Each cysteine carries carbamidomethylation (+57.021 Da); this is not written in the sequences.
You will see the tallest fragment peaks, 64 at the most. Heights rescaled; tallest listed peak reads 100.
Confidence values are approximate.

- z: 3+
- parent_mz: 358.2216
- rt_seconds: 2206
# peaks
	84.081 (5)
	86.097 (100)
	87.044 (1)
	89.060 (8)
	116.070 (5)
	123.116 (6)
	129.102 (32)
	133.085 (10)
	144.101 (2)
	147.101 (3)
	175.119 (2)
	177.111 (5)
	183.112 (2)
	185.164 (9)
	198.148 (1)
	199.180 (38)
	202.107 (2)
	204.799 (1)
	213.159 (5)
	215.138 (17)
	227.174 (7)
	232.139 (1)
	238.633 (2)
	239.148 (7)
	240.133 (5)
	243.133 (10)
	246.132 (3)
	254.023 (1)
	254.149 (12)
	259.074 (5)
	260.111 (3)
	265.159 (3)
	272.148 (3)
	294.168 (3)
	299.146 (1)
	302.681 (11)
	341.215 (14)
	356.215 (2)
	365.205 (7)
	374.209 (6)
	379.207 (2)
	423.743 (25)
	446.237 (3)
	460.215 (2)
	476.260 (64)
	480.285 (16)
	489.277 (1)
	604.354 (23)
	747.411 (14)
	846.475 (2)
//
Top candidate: IIVE(me)KPFGR - 0.90
Mods: methylation on E4
Error: -1.0 ppm
Matched intensity: 72%
Bonds covered: 8 of 8
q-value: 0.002
Protein's organism: Homo sapiens
Precursor neutral mass: 1071.643 Da
Peak labels: imm L/I 86.097, y4 476.260, a2 199.180, y7++ 423.743, y5 604.354, int(VE(me)-CO) 215.138, y8++ 480.285, y6 747.411, y5++ 302.681, int(VE(me)) 243.133, int(IV-CO) 185.164, y6-H2O++ 365.205, b2 227.174, y6++ 374.209, int(IV) 213.159, imm K-NH3 84.081, y5-NH3++ 294.168, y3 379.207, y4++ 238.633, y1 175.119, y7 846.475, int(IVE(me)) 356.215, y2 232.139

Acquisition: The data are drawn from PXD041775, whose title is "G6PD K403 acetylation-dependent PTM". The sample was sourced from Homo sapiens. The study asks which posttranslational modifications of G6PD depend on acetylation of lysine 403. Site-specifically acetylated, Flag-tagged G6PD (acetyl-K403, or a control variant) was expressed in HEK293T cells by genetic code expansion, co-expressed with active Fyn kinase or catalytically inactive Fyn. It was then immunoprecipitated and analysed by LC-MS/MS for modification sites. Experimental condition: strain: HEK293T; material: immunoprecipitated Flag-tagged G6PD (gel band); extract: anti-Flag immunoprecipitation, in-gel tryptic digest. The digest was prepared with trypsin. Setup: Q Exactive, HCD.